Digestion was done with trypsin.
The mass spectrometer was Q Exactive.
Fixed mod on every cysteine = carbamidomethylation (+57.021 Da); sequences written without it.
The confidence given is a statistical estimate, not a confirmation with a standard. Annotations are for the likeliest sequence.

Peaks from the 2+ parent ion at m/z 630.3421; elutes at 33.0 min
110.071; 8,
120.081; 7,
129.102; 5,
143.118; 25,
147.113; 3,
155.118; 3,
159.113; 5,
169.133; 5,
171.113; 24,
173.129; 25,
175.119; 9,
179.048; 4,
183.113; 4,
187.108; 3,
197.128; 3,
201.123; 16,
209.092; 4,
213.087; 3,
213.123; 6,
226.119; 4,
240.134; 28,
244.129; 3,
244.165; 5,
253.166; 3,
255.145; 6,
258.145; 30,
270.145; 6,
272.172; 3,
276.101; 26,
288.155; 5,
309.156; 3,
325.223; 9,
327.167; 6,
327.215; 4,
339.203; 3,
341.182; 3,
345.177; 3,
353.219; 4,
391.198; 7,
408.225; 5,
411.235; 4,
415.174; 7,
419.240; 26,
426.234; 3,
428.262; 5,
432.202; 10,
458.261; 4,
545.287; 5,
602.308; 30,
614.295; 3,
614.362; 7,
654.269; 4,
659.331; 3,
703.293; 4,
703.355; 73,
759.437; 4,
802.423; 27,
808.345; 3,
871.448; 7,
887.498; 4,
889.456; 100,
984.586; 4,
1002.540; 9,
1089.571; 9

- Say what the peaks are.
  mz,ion
179.048,y1
276.101,y2
432.202,y3
545.287,y4
602.308,y5
703.355,y6
802.423,y7
889.456,y8
1002.540,y9
1089.571,y10
171.113,b2
258.145,b3
458.261,b5
984.586,b10
415.174,y3-NH3
871.448,y8-H2O
240.134,b3-H2O
353.219,b4-H2O
143.118,a2
159.113,SV-CO internal
173.129,LS-CO internal
183.113,LS-H2O internal
187.108,SV internal
201.123,LS internal
270.145,SIS-H2O internal
288.155,SIS internal
327.215,GIR internal
345.177,SVTG internal
428.262,TGIR internal

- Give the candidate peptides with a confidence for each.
  GLSISVTGIRPC
Conf.: secure

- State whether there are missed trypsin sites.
  Zero.

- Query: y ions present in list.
  y1, y2, y3, y4, y5, y6, y7, y8, y9 and y10.